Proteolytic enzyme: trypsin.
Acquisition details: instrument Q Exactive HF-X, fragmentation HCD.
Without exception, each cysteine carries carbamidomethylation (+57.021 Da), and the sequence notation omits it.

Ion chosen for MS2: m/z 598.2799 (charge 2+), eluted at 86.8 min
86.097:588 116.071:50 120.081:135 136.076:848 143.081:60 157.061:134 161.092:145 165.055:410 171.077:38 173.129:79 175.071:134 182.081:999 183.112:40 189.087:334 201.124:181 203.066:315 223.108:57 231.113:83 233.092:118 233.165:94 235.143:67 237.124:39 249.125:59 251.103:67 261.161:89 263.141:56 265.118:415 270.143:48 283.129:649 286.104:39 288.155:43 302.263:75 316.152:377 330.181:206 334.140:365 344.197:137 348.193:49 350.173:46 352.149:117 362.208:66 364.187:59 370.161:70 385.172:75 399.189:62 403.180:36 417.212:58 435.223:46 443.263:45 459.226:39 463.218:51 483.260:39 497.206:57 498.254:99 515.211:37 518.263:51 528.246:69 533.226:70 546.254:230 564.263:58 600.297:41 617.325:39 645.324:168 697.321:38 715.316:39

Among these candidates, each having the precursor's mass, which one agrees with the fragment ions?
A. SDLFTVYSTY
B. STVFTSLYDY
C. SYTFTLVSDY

Answer: A, SDLFTVYSTY. Matched b and y ions by option: 8 for A, 4 for B and 3 for C.

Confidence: 0.99
Assigned peaks:
m/z 182.081: y(1) +Y
m/z 283.129: y(2) +T
m/z 370.161: y(3) +S
m/z 533.226: y(4) +Y
m/z 203.066: b(2) +SD
m/z 316.152: b(3) +L
m/z 463.218: b(4) +F
m/z 564.263: b(5) +T
m/z 265.118: y(2)-18
m/z 352.149: y(3)-18
m/z 515.211: y(4)-18
m/z 546.254: b(5)-18
m/z 645.324: b(6)-18
m/z 175.071: a(2)
m/z 288.155: a(3)
m/z 435.223: a(4)
m/z 161.092: internal-ST-28
m/z 171.077: internal-ST-18
m/z 173.129: internal-TV-28
m/z 183.112: internal-TV-18
m/z 189.087: internal-ST
m/z 201.124: internal-TV
m/z 223.108: internal-YS-28
m/z 231.113: internal-FT-18
m/z 233.092: internal-YS-18
m/z 233.165: internal-LF-28
m/z 235.143: internal-VY-28
m/z 249.125: internal-FT
m/z 251.103: internal-YS
m/z 261.161: internal-LF
m/z 263.141: internal-VY
m/z 330.181: internal-FTV-18
m/z 344.197: internal-LFT-18
m/z 348.193: internal-FTV
m/z 350.173: internal-VYS
m/z 362.208: internal-LFT
m/z 364.187: internal-TVY
m/z 86.097: imm(L/I)
m/z 120.081: imm(F)
m/z 136.076: imm(Y)